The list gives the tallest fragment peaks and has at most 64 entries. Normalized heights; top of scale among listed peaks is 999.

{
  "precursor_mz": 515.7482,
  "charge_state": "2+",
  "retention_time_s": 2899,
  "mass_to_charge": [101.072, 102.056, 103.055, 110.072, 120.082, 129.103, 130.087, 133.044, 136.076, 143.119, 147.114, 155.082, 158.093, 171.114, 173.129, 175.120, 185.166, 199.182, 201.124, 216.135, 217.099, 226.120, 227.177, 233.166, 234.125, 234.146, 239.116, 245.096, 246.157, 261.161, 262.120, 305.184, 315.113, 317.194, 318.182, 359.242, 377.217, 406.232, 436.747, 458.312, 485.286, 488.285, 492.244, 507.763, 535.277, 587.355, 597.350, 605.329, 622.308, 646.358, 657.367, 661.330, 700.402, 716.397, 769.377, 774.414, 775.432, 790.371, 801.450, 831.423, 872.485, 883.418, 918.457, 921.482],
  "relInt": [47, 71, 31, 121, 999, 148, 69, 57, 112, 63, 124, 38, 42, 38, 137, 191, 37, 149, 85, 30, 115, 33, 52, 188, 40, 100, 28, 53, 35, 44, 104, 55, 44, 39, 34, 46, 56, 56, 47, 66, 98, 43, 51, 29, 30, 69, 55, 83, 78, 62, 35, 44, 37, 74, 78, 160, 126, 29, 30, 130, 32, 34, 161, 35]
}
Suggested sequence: FNFSETASK (very strong)
Modifications: none
Molecular formula: C46H67N11O16
Theoretical neutral mass: 1029.4767 Da
Error: +5.0 ppm
Matched intensity: 38%
Cleavages seen: 8 of 8
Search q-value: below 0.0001
Source protein: Mitochondrial fusion and transport protein UGO1 (CAALFM_C504170WA, A0A1D8PNW6)
Protein positions: 134-142
Observed mass: 1029.482 Da
Order taken from the database: none
Explained peaks:
- 102.056: imm(E)
- 120.082: imm(F)
- 129.103: y1-H2O+
- 130.087: y1-NH3+
- 147.114: y1+
- 216.135: y2-H2O+
- 234.125: a2+
- 234.146: y2+
- 245.096: b2-NH3+
- 262.120: b2+
- 305.184: y3+
- 406.232: y4+
- 535.277: y5+
- 622.308: y6+
- 769.377: y7+
- 883.418: y8+

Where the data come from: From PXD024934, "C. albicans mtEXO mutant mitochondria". The sample under study is from Candida albicans. Experimental condition: material: isolated mitochondria; extract: FASP trypsin digest. The proteins had been digested by trypsin. The measurements used LTQ Orbitrap Elite as the mass spectrometer and HCD for fragmentation.